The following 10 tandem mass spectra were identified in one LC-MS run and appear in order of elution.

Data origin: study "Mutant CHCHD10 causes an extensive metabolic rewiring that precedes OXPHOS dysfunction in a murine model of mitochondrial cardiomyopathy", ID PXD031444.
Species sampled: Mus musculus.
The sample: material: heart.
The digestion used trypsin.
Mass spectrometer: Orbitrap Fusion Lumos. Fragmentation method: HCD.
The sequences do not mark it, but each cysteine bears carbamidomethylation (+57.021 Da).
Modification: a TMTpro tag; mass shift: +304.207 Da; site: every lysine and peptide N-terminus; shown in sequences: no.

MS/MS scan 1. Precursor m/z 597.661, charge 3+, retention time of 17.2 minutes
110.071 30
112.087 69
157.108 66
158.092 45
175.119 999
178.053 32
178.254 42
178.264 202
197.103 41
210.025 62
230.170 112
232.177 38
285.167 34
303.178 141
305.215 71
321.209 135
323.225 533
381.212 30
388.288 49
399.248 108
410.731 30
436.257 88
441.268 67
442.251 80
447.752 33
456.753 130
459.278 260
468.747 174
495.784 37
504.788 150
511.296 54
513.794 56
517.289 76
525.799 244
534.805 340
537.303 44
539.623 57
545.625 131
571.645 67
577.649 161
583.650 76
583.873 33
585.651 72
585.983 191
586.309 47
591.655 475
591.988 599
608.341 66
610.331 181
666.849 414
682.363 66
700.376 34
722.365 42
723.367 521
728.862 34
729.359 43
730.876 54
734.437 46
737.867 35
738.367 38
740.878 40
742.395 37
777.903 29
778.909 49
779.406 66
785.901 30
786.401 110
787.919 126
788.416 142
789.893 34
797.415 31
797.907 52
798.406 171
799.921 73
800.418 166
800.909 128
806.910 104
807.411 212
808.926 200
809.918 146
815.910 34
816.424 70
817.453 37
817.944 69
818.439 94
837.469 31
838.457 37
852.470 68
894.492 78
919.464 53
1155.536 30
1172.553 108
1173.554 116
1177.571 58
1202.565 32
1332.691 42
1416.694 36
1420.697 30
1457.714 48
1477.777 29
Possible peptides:
- MTADGRLPADQRR	99%
Annotated peaks: imm(R-NH3) 112.087, y1-H2O 157.108, y1-NH3 158.092, y1 175.119, int(QR) 285.167, cleaved tag 305.215, b1 436.257, y3-H2O 441.268, y3-NH3 442.251, y3 459.278, b6(2+) 468.747, y9-H2O(2+) 525.799, y9(2+) 534.805, b2 537.303, prec-H2O(3+) 591.655, prec-NH3(3+) 591.988, b3 608.341, b10(2+) 666.849, b11-NH3(2+) 722.365, b4 723.367, b11(2+) 730.876, y6 742.395, b12-H2O(2+) 799.921, b12-NH3(2+) 800.418, b12(2+) 808.926, y7-H2O 837.469, y7-NH3 838.457, b6-NH3 919.464, b10 1332.691

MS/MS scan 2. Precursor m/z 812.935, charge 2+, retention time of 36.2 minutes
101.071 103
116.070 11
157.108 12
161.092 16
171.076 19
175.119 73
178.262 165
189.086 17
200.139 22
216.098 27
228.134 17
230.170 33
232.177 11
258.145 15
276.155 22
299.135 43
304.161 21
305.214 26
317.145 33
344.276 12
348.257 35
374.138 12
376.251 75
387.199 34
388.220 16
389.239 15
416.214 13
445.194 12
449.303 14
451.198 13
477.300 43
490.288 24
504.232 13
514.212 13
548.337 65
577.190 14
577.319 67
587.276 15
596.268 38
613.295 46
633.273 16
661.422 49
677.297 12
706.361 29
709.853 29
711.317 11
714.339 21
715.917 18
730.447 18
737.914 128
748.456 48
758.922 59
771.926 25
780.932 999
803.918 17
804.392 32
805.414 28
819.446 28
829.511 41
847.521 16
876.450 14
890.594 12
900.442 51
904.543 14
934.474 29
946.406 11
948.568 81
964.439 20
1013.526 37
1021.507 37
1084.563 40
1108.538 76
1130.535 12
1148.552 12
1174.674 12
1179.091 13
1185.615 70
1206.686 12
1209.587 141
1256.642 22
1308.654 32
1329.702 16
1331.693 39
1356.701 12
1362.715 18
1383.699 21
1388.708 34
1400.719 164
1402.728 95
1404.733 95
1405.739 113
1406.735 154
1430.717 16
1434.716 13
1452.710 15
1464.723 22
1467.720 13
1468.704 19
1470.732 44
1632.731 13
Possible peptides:
- ATALSVTPEM[+15.9949]ER	90%
Annotated peaks: y1-H2O 157.108, y1 175.119, y2 304.161, cleaved tag 305.214, a1 348.257, b1 376.251, y3-CH4SO 387.199, a2 449.303, y3 451.198, b2 477.300, b3 548.337, y5-CH4SO 613.295, b4 661.422, y5 677.297, y6-CH4SO 714.339, b5-H2O 730.447, b5 748.456, prec-CH4SO(2+) 780.932, prec-H2O(2+) 803.918, b6-H2O 829.511, b6 847.521, y8-CH4SO 900.442, b7 948.568, y8 964.439, y9-CH4SO 1013.526, y10-CH4SO 1084.563, y10 1148.552, b9 1174.674, y11-CH4SO 1185.615

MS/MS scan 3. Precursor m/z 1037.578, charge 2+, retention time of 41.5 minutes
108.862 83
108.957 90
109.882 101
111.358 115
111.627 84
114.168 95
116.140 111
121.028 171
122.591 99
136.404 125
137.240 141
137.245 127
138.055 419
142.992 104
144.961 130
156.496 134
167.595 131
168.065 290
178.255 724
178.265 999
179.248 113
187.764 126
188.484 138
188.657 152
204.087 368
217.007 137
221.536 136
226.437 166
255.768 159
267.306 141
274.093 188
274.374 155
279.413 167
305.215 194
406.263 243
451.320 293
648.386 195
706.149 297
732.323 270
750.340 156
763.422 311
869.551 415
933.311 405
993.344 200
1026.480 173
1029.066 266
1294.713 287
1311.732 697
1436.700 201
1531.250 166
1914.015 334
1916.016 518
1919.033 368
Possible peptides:
- TLEDQANEYRVK	90%
Annotated peaks: cleaved tag 305.215, b1 406.263, y1 451.320, b3 648.386, b4 763.422, y4 869.551, prec-NH3(2+) 1029.066, y8-NH3 1294.713, y8 1311.732

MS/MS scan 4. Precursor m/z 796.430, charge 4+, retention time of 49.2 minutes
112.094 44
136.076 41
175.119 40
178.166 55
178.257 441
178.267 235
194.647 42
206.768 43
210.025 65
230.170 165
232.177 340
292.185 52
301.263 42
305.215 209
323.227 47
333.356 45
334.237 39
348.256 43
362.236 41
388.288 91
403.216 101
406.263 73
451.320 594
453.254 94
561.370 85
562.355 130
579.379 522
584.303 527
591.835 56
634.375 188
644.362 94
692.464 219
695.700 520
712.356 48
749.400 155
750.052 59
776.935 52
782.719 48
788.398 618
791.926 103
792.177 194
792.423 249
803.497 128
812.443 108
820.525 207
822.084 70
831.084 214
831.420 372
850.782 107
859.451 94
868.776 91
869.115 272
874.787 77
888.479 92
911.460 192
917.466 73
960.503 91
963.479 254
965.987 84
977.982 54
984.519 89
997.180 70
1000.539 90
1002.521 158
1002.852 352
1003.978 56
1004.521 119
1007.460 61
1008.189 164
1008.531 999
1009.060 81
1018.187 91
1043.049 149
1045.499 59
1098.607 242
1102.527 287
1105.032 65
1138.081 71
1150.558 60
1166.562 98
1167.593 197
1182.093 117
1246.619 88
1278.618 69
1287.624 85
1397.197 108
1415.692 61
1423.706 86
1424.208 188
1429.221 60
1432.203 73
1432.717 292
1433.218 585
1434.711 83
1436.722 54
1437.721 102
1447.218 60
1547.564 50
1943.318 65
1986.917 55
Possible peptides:
- TVEDRFDQQKNDYDQLQK	99%
Annotated peaks: imm(Y) 136.076, cleaved tag 305.215, b1 406.263, y1 451.320, b5(2+) 453.254, y2-H2O 561.370, y2-NH3 562.355, y2 579.379, b7(2+) 584.303, b3 634.375, y3 692.464, b12(3+) 695.700, b9(2+) 712.356, b4 749.400, b13(3+) 750.052, b14(3+) 788.398, prec-H2O(4+) 791.926, prec-NH3(4+) 792.177, prec-NH3(4+) isotope 792.423, y4-NH3 803.497, y4 820.525, b15(3+) 831.084, b15(3+) isotope 831.420, b16(3+) 868.776, b16(3+) isotope 869.115, b5-NH3 888.479, b17(3+) 911.460, b12(2+) 1043.049, y6 1098.607, b7-NH3 1150.558, b7 1167.593, b14(2+) 1182.093, b8-NH3 1278.618, b9 1423.706

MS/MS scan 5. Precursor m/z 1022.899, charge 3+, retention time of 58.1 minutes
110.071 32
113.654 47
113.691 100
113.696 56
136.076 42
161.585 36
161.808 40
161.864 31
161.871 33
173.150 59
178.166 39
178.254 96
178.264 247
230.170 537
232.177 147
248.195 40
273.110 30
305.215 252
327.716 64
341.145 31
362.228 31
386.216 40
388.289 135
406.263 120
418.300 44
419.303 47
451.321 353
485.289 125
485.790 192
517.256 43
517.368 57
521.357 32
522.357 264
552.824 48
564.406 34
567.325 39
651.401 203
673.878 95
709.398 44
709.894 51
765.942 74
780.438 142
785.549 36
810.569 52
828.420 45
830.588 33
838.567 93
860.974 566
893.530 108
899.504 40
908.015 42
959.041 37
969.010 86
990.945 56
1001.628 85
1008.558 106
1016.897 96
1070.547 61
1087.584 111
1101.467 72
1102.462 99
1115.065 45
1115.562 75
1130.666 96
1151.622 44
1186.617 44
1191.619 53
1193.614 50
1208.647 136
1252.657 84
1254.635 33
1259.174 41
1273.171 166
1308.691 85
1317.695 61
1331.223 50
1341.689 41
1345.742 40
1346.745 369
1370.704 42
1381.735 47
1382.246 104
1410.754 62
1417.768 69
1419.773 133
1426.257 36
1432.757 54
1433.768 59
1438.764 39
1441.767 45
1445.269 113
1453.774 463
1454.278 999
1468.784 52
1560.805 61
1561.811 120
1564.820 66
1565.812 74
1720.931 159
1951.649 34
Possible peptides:
- TKYETDAIQRTEELEEAK	99%
Annotated peaks: imm(Y) 136.076, cleaved tag 305.215, int(QRT) 386.216, b1 406.263, y1 451.321, y2 522.357, y3 651.401, b6(2+) 673.878, b7(2+) 709.398, b7(2+) isotope 709.894, b8(2+) 765.942, y4 780.438, a2 810.569, b2 838.567, y12(2+) 860.974, y5 893.530, b10-NH3(2+) 899.504, b10(2+) 908.015, y14(2+) 969.010, b3 1001.628, prec-H2O(3+) 1016.897, b13(2+) 1087.584, y16(2+) 1115.065, y16(2+) isotope 1115.562, b4 1130.666, y7 1151.622, b15(2+) 1208.647, y8 1252.657, b16(2+) 1273.171, b17(2+) 1308.691, y17(2+) 1331.223, b6 1346.745, b7 1417.768, y12 1720.931

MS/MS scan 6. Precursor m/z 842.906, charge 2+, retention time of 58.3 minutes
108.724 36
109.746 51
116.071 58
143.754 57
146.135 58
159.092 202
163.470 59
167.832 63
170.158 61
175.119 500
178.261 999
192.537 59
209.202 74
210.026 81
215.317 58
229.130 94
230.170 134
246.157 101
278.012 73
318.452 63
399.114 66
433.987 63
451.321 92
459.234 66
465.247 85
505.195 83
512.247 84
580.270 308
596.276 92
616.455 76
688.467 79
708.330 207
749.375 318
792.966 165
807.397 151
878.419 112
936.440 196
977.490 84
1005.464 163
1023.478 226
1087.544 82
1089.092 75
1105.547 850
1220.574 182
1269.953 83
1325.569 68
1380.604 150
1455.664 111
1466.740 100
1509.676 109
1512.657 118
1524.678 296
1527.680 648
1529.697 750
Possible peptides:
- CDQVESWMVAR	99%
Annotated peaks: imm(W) 159.092, y1 175.119, y2-NH3 229.130, y2 246.157, y4-NH3 459.234, b1 465.247, b2 580.270, b3 708.330, y6 749.375, b4 807.397, y7 878.419, b5 936.440, y8 977.490, b6-H2O 1005.464, b6 1023.478, y9-H2O 1087.544, y9 1105.547, y10 1220.574

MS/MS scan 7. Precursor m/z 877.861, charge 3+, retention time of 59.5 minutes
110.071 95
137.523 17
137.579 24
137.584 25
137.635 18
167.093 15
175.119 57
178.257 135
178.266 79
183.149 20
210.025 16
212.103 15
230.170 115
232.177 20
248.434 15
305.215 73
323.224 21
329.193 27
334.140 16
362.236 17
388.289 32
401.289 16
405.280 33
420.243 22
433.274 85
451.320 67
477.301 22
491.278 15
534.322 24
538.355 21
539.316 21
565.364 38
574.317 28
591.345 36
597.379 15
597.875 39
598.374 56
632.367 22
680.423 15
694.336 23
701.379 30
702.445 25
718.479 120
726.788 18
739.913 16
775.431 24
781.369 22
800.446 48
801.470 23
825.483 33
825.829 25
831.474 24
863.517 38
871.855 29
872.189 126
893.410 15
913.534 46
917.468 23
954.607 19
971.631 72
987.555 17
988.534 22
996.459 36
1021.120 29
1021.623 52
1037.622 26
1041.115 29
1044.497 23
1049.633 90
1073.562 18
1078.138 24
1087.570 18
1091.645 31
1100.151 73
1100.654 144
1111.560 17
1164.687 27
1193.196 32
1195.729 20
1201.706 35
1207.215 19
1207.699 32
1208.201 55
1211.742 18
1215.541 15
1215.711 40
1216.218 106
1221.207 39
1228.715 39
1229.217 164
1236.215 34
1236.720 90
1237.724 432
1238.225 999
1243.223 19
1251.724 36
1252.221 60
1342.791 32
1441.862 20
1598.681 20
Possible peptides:
- QTGPISATLVMTRPIKGPR	90%
Annotated peaks: y1 175.119, cleaved tag 305.215, y3 329.193, a1 405.280, b1 433.274, b2 534.322, b3-NH3 574.317, b3 591.345, y9(2+) 680.423, b5 801.470, y13-H2O(2+) 863.517, prec-H2O(3+) 871.855, prec-NH3(3+) 872.189, y6-NH3 954.607, y6 971.631, y16(2+) 1021.120, y16(2+) isotope 1021.623, y17-NH3(2+) 1041.115, y17(2+) 1049.633, y18-NH3(2+) 1091.645, y18(2+) 1100.151, y18(2+) isotope 1100.654, y8-NH3 1211.742, b18(2+) 1229.217, y9-NH3 1342.791, y10-NH3 1441.862

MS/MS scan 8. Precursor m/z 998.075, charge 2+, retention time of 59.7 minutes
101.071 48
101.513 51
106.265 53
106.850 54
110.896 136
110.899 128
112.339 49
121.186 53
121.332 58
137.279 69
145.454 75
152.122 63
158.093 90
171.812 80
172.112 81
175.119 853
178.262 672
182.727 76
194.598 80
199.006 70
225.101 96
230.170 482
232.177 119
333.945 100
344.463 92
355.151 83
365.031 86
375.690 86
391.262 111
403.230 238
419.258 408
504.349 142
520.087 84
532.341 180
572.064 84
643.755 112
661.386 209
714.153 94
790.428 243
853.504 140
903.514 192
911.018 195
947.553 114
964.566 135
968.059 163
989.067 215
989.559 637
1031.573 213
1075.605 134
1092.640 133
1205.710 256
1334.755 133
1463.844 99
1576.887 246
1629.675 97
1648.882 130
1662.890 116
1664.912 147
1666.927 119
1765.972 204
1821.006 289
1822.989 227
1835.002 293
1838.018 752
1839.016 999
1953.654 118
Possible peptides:
- NLEELQKEIDR	99%
Annotated peaks: imm(Q) 101.071, y1-NH3 158.093, y1 175.119, a1 391.262, y3 403.230, b1 419.258, a2 504.349, b2 532.341, b3 661.386, b4 790.428, b9(2+) 853.504, b5 903.514, b10(2+) 911.018, y5-NH3 947.553, y5 964.566, prec-H2O(2+) 989.067, prec-NH3(2+) 989.559, b6 1031.573, y6-NH3 1075.605, y6 1092.640, y7 1205.710, y8 1334.755, y10 1576.887, b10 1821.006

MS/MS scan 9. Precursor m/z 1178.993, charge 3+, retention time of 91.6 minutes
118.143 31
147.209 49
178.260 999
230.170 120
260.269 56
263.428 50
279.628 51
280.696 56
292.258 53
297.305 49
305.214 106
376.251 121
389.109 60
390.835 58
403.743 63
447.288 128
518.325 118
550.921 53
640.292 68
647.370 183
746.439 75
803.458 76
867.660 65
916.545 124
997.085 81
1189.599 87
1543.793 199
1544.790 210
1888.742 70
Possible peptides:
- AAAEVGINSETIVKPASVSEEELLNSIR	90%
Annotated peaks: cleaved tag 305.214, b1 376.251, b2 447.288, b3 518.325, b4 647.370, b5 746.439, b6 803.458, b7 916.545, y10 1189.599, y14 1543.793, y14 isotope 1544.790

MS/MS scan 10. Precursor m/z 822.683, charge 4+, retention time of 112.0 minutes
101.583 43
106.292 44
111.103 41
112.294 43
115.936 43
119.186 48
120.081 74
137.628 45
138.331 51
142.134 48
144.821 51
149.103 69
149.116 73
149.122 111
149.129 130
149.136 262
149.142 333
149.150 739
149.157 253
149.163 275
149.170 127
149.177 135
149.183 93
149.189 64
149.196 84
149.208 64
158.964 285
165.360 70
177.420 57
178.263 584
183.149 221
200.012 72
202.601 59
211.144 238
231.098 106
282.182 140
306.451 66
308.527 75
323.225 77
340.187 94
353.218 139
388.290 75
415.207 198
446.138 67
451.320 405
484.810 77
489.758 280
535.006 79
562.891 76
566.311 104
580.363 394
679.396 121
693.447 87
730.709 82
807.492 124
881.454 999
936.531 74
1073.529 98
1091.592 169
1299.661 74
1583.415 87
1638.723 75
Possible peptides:
- SSSLSDPLEESSPIAAIFDTENLEK	90%
Annotated peaks: imm(F) 120.081, int(PIA) 282.182, int(PLE) 340.187, int(PIAA) 353.218, y1 451.320, b3 566.311, y2 580.363, b4 679.396, y3 693.447, y4 807.492, b6 881.454, y5 936.531, b8 1091.592